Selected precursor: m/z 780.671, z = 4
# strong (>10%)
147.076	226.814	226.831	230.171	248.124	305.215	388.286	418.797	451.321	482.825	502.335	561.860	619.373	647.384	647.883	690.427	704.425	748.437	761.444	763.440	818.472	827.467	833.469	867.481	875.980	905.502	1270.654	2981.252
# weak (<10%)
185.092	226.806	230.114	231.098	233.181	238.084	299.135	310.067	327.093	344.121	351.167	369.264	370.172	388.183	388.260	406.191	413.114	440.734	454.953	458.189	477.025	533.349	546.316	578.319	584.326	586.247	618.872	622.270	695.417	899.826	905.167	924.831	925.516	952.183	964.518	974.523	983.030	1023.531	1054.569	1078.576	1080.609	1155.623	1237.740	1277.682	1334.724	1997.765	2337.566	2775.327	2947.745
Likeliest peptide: [+304.2071]-K[+304.2071]VQTGDGINNDVDTK[+304.2071]TDGTTQ
Confidence: very high
Other candidates: none in contention
Chemical formula: C112[13C]21H222N30[15N]6O48; Share of listed intensity explained: 57%; Cleavages seen: 18 of 20; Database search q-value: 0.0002; Precursor neutral mass: 3118.655 Da; Residues the ladder does not order: T16-D17, G18-T19
Peak assignments: y1 147.076; y2-H2O 230.114; y2-NH3 231.098; y2 248.124; tag ion 305.215; int(NND) 344.121; b1²⁺ 369.264; y4-H2O 388.183; y4 406.191; b2²⁺ 418.797; b3²⁺ 482.825; b4²⁺ 533.349; b5²⁺ 561.860; y8²⁺ 578.319; b6²⁺ 619.373; y6 622.270; b7²⁺ 647.883; b8-H2O²⁺ 695.417; b8²⁺ 704.425; b9²⁺ 761.444; b10²⁺ 818.472; b15³⁺ 833.469; b11²⁺ 875.980; b17³⁺ 905.502; b12²⁺ 925.516; b13-NH3²⁺ 974.523; b13²⁺ 983.030; y7 1054.569; y8 1155.623; b6 1237.740; y9 1270.654

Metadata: Peptides were generated by digestion with trypsin. Data acquired on Orbitrap Fusion Lumos.